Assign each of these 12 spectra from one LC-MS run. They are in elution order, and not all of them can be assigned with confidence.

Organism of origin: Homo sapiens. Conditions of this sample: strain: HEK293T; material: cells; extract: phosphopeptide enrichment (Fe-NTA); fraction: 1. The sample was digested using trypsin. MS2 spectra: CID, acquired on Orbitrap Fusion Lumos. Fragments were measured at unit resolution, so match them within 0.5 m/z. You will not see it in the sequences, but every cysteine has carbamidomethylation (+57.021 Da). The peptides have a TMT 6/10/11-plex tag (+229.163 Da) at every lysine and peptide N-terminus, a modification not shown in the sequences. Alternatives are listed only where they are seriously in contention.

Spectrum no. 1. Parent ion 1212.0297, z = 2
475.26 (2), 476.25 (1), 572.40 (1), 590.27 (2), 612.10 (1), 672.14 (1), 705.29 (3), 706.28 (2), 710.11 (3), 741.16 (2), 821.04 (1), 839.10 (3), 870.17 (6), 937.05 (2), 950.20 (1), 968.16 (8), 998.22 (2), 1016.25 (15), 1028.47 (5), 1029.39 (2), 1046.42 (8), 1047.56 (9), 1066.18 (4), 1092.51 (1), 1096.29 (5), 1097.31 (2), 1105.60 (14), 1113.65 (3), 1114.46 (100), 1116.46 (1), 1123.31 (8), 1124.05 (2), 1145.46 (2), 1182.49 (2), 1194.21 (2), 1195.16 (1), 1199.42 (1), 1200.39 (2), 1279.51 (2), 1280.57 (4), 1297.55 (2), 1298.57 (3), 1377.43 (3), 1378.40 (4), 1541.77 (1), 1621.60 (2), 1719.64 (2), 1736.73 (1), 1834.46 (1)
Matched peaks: 475.26 -> y2 | 590.27 -> y3 | 705.29 -> y4 | 706.28 -> y4 isotope | 1028.47 -> y7-H2O | 1046.42 -> y7 | 1279.51 -> b8-H3PO4 | 1377.43 -> b8
Top candidate: RES(+79.97)RQES(+79.97)DPEDDDVK, 0.90
Calculated mass: 2422.0456 Da | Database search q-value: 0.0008 | Protein's organism: Homo sapiens

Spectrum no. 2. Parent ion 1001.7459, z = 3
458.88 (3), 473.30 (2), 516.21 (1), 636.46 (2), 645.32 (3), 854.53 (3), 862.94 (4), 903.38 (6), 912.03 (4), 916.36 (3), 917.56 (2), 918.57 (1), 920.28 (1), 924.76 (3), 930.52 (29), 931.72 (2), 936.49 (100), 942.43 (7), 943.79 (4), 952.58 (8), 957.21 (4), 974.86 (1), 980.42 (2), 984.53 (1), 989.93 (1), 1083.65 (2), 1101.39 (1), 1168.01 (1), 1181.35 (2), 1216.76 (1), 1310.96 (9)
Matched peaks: 458.88 -> y6(2+) | 645.32 -> y9(2+) | 862.94 -> y13-H3PO4(2+) | 912.03 -> y13(2+) | 916.36 -> y6 | 1310.96 -> y19(2+)
Top candidate: GPS(+79.97)QEEEDNHS(+79.97)DEEDRASEPK, 0.85
Calculated mass: 3002.2222 Da | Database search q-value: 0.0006 | Protein's organism: Homo sapiens

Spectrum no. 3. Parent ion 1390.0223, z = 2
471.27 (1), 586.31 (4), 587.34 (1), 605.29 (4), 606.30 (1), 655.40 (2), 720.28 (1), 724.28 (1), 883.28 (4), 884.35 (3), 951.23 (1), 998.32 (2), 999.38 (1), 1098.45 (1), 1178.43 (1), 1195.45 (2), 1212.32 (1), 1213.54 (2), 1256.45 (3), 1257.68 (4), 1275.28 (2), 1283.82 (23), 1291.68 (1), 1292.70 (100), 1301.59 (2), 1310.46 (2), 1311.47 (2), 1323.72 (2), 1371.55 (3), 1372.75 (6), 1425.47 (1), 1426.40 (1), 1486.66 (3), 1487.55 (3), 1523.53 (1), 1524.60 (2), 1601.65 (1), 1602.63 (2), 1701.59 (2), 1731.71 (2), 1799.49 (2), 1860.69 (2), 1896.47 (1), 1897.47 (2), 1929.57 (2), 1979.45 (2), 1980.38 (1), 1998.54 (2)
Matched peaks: 471.27 -> b2 | 586.31 -> b3 | 605.29 -> y3 | 606.30 -> y3 isotope | 655.40 -> b4-H3PO4 | 720.28 -> y4 | 883.28 -> y5 | 884.35 -> y5 isotope | 998.32 -> y6 | 999.38 -> y6 isotope | 1195.45 -> b8-H3PO4 | 1256.45 -> y8 | 1310.46 -> b9-H3PO4 | 1371.55 -> y9 | 1425.47 -> b10-H3PO4 | 1486.66 -> y10
Top candidate: QIDS(+79.97)S(+79.97)EEDDDEEDYDNDK, 0.90
Calculated mass: 2778.0360 Da | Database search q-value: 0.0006 | Protein's organism: Homo sapiens

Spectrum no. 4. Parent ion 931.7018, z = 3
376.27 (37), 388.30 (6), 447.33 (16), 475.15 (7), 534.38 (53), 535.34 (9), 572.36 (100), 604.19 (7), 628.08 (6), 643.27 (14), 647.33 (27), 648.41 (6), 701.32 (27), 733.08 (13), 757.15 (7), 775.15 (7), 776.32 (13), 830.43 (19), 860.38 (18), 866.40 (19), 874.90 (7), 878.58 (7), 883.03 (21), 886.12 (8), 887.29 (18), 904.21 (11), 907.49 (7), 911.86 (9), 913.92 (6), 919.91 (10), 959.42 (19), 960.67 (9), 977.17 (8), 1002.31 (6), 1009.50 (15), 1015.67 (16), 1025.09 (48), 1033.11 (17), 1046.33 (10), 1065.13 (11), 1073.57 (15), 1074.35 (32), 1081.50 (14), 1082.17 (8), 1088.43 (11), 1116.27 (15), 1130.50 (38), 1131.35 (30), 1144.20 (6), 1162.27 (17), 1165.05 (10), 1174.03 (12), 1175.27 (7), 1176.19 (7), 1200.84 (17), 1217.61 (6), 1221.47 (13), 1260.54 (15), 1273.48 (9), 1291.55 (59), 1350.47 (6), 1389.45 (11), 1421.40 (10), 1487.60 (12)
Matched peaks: 376.27 -> y1 | 447.33 -> y2 | 534.38 -> y3 | 535.34 -> y3 isotope | 647.33 -> y4 | 648.41 -> y4 isotope | 860.38 -> b6 | 960.67 -> b15-H3PO4(2+) | 1009.50 -> b15(2+) | 1025.09 -> b16-H3PO4(2+) | 1046.33 -> b8 | 1081.50 -> b17-H3PO4(2+) | 1130.50 -> b17(2+) | 1165.05 -> b18-H2O(2+) | 1174.03 -> b18(2+) | 1221.47 -> y8
Top candidate: AGEEDEGEEDS(+79.97)DS(+79.97)DYEISAK, 0.55; AGEEDEGEEDS(+79.97)DSDY(+79.97)EISAK, 0.25; AGEEDEGEEDSDS(+79.97)DY(+79.97)EISAK, 0.05
Protein's organism: Homo sapiens

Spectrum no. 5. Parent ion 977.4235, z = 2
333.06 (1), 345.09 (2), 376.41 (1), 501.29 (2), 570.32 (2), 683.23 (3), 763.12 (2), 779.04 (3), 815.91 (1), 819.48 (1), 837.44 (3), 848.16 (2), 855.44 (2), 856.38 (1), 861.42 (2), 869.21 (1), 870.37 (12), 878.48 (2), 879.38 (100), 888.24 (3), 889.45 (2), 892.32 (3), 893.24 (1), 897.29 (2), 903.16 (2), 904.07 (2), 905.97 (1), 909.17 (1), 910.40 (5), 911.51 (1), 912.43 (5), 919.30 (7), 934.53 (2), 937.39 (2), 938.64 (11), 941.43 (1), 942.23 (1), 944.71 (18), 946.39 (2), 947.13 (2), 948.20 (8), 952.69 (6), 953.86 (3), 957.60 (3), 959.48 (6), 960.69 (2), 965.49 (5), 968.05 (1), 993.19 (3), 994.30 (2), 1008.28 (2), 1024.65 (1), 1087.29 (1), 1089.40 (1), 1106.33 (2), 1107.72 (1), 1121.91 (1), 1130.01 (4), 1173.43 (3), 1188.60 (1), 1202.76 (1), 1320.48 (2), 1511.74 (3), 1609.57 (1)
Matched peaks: 345.09 -> b1 | 570.32 -> b4-H3PO4 | 683.23 -> b5-H3PO4 | 779.04 -> y7 | 892.32 -> b7-NH3 | 893.24 -> b7-NH3 isotope | 910.40 -> b8-H3PO4 | 911.51 -> b8-H3PO4 isotope | 1173.43 -> y11 | 1188.60 -> y12-H3PO4 | 1511.74 -> y15-H3PO4
Top candidate: DGVS(+79.97)LGAVS(+79.97)STEEASR, 0.45; DGVS(+79.97)LGAVSS(+79.97)TEEASR, 0.20; DGVS(+79.97)LGAVSST(+79.97)EEASR, 0.15; DGVS(+79.97)LGAVSSTEEAS(+79.97)R, 0.10
Protein's organism: Homo sapiens

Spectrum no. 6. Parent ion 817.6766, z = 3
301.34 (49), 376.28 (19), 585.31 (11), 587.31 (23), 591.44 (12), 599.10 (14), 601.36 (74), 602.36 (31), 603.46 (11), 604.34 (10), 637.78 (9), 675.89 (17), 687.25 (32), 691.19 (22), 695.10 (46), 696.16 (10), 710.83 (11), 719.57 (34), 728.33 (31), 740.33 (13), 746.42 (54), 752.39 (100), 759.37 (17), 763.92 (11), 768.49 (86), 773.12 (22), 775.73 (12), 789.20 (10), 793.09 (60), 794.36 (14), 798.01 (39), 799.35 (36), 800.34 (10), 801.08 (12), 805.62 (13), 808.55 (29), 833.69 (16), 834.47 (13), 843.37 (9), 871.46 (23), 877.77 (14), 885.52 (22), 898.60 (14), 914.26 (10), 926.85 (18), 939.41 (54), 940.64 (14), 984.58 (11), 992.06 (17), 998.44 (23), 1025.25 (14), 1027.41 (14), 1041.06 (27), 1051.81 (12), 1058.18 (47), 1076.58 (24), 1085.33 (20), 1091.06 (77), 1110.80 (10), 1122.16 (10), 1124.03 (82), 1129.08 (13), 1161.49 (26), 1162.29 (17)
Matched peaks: 585.31 -> b3 | 599.10 -> y5 | 687.25 -> y7-H3PO4 | 728.33 -> y6 | 740.33 -> b5-NH3 | 768.49 -> b12-H2O(2+) | 885.52 -> b6 | 926.85 -> b15(2+) | 984.58 -> b16(2+) | 992.06 -> b17-H3PO4(2+) | 998.44 -> b7 | 1041.06 -> b17(2+) | 1076.58 -> b18(2+)
Top candidate: NLQDGQIS(+79.97)DTGDLGEDIAS(+79.97)N, 0.65; NLQDGQISDT(+79.97)GDLGEDIAS(+79.97)N, 0.25
Protein's organism: Homo sapiens

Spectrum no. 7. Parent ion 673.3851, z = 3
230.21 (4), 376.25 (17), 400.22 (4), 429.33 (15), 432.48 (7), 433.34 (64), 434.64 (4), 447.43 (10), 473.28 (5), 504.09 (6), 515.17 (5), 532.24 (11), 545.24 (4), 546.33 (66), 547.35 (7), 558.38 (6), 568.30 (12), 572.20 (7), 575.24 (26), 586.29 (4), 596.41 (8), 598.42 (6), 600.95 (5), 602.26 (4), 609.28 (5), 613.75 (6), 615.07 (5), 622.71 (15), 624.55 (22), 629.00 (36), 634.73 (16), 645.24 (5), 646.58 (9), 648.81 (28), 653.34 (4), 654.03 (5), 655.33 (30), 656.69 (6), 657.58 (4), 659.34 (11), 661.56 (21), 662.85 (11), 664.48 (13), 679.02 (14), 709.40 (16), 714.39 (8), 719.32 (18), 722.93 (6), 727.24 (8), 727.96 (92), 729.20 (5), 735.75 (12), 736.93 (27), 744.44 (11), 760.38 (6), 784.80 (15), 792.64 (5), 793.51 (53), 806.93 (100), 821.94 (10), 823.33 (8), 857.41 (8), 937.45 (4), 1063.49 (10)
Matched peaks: 376.25 -> y1 | 400.22 -> b2 | 429.33 -> y6(2+) | 433.34 -> y2 | 532.24 -> b9-H3PO4(2+) or y8-H2O(2+) | 546.33 -> y3 | 547.35 -> y3 isotope | 572.20 -> b9-H2O(2+) | 596.41 -> b4 | 598.42 -> y9(2+) | 655.33 -> y10(2+) | 659.34 -> y4 | 662.85 -> y11-H3PO4(2+) | 709.40 -> b5 | 727.96 -> b12-H2O(2+) | 736.93 -> b12(2+) | 744.44 -> b13-H3PO4(2+) | 760.38 -> y5 | 793.51 -> b13(2+) | 821.94 -> b14(2+) | 823.33 -> b6 | 857.41 -> y6 | 937.45 -> b7 | 1063.49 -> y8-H2O or b9-H3PO4
Top candidate: VAPVINNGS(+79.97)PTILGK, 0.99
Calculated mass: 2017.1379 Da | Protein's organism: Homo sapiens

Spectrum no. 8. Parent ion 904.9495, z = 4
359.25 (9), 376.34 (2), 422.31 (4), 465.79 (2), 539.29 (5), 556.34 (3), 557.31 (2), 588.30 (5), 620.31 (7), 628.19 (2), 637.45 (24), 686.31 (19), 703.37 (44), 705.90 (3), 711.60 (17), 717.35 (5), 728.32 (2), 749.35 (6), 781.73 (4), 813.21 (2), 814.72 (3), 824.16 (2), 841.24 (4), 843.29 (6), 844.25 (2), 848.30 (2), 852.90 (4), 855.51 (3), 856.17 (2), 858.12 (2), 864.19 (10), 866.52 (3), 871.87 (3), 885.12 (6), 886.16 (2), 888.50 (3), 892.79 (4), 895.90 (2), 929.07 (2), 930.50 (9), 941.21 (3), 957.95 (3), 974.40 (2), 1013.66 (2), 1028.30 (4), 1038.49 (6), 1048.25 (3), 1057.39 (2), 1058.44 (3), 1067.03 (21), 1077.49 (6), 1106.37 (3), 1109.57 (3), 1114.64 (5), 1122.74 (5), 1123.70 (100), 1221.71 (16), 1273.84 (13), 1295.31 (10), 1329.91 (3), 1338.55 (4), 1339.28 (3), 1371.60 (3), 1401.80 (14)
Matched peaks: 359.25 -> y4(2+) or y1-NH3 | 376.34 -> y1 | 422.31 -> y6-H3PO4(2+) | 539.29 -> y8-H3PO4(2+) | 620.31 -> y3 | 637.45 -> y10-H3PO4(2+) | 686.31 -> y10(2+) | 703.37 -> b8(2+) | 717.35 -> y4 | 843.29 -> y6-H3PO4 | 844.25 -> y6-H3PO4 isotope | 848.30 -> b5 | 852.90 -> b11(2+) | 930.50 -> y7-H3PO4 | 1028.30 -> y7 | 1038.49 -> b14(2+) | 1067.03 -> b15(2+) | 1077.49 -> y8-H3PO4 | 1106.37 -> y18(2+) | 1123.70 -> b16(2+) | 1221.71 -> b18(2+) | 1273.84 -> y10-H3PO4 | 1295.31 -> b19(2+) | 1338.55 -> b20(2+) | 1371.60 -> y10 | 1401.80 -> b22-H3PO4(2+)
Top candidate: SWSEESLKPSDNEQGLPVFSGS(+79.97)PPM(+15.99)K, 0.95
Calculated mass: 3615.7777 Da | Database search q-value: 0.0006 | Protein's organism: Homo sapiens

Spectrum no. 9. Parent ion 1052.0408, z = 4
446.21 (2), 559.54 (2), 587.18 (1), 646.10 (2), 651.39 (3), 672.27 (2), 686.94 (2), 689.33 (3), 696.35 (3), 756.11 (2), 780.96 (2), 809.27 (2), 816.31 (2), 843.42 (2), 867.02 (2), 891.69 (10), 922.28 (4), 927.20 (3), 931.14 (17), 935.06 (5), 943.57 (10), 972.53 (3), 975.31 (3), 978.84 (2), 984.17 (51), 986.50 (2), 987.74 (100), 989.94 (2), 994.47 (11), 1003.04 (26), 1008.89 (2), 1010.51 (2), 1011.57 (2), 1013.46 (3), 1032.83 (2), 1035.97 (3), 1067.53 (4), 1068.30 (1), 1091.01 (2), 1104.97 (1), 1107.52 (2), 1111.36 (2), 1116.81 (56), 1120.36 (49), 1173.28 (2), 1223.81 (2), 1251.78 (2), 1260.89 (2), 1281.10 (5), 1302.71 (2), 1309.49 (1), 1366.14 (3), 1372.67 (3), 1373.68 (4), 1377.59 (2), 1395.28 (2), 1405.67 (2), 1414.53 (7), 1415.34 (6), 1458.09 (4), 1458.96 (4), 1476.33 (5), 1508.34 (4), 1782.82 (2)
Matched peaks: 696.35 -> y6 | 780.96 -> b13(2+) | 809.27 -> y7 | 891.69 -> y8-NH3 | 931.14 -> b16(2+) | 935.06 -> y18-H3PO4(2+) | 984.17 -> y18(2+) | 987.74 -> b17(2+) | 1067.53 -> y21-H3PO4(2+) | 1116.81 -> y21(2+) | 1120.36 -> b20(2+) | 1260.89 -> b23(2+) | 1366.14 -> y27-H3PO4(2+)
Top candidate: TAVVQTTPPHDLAATQIPPAPPSPSIQGQS(+79.97)VLSYSPSR, 0.35; TAVVQTTPPHDLAATQIPPAPPS(+79.97)PSIQGQSVLSYSPSR, 0.25; TAVVQTTPPHDLAATQIPPAPPSPS(+79.97)IQGQSVLSYSPSR, 0.10; TAVVQTTPPHDLAATQIPPAPPSPSIQGQSVLSY(+79.97)SPSR, 0.05

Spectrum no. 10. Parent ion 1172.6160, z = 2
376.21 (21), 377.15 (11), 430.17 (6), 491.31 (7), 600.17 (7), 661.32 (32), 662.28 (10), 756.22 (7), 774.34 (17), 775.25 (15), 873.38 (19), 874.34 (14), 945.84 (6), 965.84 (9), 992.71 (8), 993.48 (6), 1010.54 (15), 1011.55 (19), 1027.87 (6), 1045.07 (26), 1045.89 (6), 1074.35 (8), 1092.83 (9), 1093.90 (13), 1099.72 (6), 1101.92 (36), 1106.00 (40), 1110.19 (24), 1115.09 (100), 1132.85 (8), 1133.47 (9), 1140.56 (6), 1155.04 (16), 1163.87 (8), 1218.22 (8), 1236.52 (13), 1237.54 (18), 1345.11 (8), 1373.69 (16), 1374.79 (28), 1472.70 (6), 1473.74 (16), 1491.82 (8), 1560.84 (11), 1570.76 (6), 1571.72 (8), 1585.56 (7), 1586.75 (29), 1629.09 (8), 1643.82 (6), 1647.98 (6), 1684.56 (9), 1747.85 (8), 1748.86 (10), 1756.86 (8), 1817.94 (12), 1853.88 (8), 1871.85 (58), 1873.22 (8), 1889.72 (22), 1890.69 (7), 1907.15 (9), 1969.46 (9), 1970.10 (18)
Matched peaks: 376.21 -> y1 | 430.17 -> b2 | 491.31 -> y2 | 600.17 -> b4-H3PO4 | 661.32 -> y4 | 662.28 -> y4 isotope | 774.34 -> y5 | 873.38 -> b7-H3PO4 or y6 | 1010.54 -> y7 | 1236.52 -> b10-H3PO4 | 1373.69 -> y10 | 1472.70 -> b12-H3PO4 | 1570.76 -> b12 | 1747.85 -> y14 | 1853.88 -> b15
Top candidate: SLS(+79.97)TSGESLYHVLGLDK, 0.55; SLSTS(+79.97)GESLYHVLGLDK, 0.15; S(+79.97)LSTSGESLYHVLGLDK, 0.15; SLST(+79.97)SGESLYHVLGLDK, 0.05
Protein's organism: Homo sapiens

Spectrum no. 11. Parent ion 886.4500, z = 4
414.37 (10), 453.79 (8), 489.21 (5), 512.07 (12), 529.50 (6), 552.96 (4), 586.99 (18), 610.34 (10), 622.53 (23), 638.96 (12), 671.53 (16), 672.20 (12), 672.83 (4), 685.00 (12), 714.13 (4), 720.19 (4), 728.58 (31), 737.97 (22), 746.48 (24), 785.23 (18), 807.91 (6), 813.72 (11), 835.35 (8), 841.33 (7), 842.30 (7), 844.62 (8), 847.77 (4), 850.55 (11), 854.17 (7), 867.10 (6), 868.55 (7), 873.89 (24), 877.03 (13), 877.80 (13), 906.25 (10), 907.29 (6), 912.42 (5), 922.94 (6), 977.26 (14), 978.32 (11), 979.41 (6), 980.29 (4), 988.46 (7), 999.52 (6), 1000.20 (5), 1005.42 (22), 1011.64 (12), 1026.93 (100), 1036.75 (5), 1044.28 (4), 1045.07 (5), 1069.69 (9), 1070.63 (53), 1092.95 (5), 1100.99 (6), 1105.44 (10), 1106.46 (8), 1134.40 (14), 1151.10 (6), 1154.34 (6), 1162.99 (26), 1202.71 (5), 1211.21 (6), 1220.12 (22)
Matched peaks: 512.07 -> b2 | 586.99 -> y10(2+) | 610.34 -> b9(2+) | 622.53 -> y11(2+) | 671.53 -> y4 or y12(2+) | 728.58 -> y13(2+) | 835.35 -> b5 | 841.33 -> y15(2+) | 877.03 -> y16(2+) | 906.25 -> b6 | 907.29 -> b6 isotope | 912.42 -> y17(2+) | 977.26 -> b7 | 978.32 -> b7 isotope | 1026.93 -> y19(2+) | 1100.99 -> b19(2+) | 1105.44 -> b8 | 1106.46 -> b8 isotope | 1134.40 -> y21(2+) | 1162.99 -> y22(2+) | 1220.12 -> y23(2+)
Top candidate: TT(+79.97)PPEAAQNGQSPMAALILVADNAGGSHASK, 0.75; T(+79.97)TPPEAAQNGQSPMAALILVADNAGGSHASK, 0.25
Protein's organism: Homo sapiens

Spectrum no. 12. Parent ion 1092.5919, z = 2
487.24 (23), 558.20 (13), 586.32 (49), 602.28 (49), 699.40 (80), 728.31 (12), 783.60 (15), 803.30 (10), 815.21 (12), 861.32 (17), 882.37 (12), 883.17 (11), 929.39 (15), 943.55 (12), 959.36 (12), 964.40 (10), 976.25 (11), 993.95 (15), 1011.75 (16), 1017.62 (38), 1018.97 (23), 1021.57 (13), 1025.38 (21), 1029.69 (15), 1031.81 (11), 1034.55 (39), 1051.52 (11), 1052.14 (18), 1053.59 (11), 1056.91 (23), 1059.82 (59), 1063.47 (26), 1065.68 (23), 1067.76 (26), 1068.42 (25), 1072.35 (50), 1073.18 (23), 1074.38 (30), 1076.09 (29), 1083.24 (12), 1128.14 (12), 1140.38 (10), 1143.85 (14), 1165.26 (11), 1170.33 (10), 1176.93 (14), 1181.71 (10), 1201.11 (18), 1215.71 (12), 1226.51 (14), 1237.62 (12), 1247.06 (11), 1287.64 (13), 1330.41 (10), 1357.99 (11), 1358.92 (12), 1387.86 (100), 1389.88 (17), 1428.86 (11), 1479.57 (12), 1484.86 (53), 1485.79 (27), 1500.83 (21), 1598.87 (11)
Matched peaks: 487.24 -> b3 | 586.32 -> b4 | 602.28 -> y3 | 699.40 -> b5 | 728.31 -> y5-H3PO4 | 929.39 -> y7-H3PO4 | 943.55 -> b7 | 1140.38 -> y8 | 1484.86 -> b13-H3PO4 | 1500.83 -> y12-H3PO4 | 1598.87 -> y12
Top candidate: SLGVLPFTLNSGS(+79.97)PEK, 0.95
Calculated mass: 2183.1645 Da | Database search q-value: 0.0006 | Protein's organism: Homo sapiens